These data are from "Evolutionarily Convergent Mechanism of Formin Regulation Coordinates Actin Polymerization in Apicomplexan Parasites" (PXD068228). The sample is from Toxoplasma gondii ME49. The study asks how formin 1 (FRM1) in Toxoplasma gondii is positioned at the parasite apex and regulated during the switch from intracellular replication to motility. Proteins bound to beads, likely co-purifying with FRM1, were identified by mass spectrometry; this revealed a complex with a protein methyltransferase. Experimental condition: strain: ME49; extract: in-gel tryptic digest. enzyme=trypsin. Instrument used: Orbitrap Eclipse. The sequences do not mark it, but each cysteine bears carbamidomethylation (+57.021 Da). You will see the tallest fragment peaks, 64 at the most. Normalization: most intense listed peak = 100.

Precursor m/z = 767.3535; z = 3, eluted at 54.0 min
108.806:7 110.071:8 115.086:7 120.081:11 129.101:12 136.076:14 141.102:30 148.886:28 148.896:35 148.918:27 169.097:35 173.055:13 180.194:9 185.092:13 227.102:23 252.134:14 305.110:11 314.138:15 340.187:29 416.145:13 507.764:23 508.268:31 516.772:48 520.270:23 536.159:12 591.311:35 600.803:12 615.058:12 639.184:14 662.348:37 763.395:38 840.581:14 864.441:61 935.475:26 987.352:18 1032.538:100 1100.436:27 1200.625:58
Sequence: GDDQEESPELPAPATTAASQASK
Match probability: 0.99
Calculated mass: 2299.0452 Da
Explained intensity: 72%
Bonds covered: 11 of 22
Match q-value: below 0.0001
Protein: Uncharacterized protein (TGME49_234230, S8EWV4)
Protein positions: 2617-2639
Observed mass: 2299.039 Da
Marked peaks: 129.101 is y1-H2O+, 141.102 is int(PA-CO), 169.097 is int(PA), 173.055 is b2+, 185.092 is int(SP), 227.102 is int(PE), 340.187 is int(PEL), 416.145 is b4+, 507.764 is y11-H2O++, 516.772 is y11++, 520.270 is y5+, 591.311 is y6+, 600.803 is y13++, 662.348 is y7+, 763.395 is y8+, 864.441 is y9+, 935.475 is y10+, 987.352 is b9+, 1032.538 is y11+, 1100.436 is b10+, 1200.625 is y13+